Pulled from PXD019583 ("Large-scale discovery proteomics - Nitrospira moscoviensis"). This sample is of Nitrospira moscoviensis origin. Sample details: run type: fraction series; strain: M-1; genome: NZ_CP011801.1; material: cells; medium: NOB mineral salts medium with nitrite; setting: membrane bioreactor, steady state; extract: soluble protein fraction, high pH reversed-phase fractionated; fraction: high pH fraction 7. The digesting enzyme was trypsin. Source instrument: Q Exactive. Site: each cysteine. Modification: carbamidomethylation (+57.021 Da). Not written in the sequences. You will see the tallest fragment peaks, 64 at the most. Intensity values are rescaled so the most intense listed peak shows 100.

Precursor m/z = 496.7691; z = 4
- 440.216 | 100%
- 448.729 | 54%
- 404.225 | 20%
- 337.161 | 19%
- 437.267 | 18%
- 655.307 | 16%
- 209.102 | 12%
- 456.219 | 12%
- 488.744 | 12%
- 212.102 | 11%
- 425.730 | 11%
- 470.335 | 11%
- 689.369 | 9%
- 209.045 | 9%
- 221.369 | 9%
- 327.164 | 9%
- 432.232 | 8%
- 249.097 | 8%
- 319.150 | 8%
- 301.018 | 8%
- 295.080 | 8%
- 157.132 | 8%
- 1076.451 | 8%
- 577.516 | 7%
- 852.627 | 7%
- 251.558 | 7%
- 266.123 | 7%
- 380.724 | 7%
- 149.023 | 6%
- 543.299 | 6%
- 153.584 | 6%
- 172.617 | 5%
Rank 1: RQFKEVIDSLLAQHAGTA (60%); or other (40%)
Precursor neutral mass: 1983.047 Da
Fragment assignments:
y5	456.219
y7	655.307
y16(4+)	425.730
b3	432.232
b5	689.369
b4-17	543.299